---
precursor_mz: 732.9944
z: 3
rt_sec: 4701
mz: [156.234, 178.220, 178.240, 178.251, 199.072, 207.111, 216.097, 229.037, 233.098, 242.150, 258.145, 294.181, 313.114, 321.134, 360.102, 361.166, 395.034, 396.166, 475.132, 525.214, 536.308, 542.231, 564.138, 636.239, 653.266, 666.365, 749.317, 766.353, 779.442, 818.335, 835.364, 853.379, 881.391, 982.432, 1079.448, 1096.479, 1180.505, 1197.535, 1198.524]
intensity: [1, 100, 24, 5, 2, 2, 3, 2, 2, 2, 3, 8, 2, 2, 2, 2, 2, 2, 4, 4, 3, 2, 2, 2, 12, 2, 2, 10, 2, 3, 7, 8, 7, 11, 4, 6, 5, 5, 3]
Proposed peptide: SNHGEQLSFTNTDDDEIFK (0.99)
Chemical formula: C93H137N25O37
Precursor error: +0.3 ppm
Cleavages seen: 11 of 18
Stretches of unproven order: S1-G4, E16-I17, F18-K19
Fragment assignments: 653.266 is b_6; 982.432 is y_8; 766.353 is b_7; 853.379 is b_8; 294.181 is y_2; 881.391 is y_7; 835.364 is b_8-18; 1096.479 is y_9; 1197.535 is y_10; 1180.505 is y_10-17; 525.214 is b_5; 475.132 is internal DDDE; 1079.448 is y_9-17; 536.308 is y_4; 1198.524 is b_11-17; 636.239 is b_6-17; 749.317 is b_7-17; 321.134 is b_3-18; 360.102 is internal DDE; 396.166 is b_4

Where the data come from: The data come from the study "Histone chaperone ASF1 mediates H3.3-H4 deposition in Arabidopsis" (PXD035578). Sample source (organism): Arabidopsis thaliana. The sample: strain: Col-0; method: IP-MS, 140 min gradient, Orbitrap. Protease: trypsin. Fragmentation type: HCD.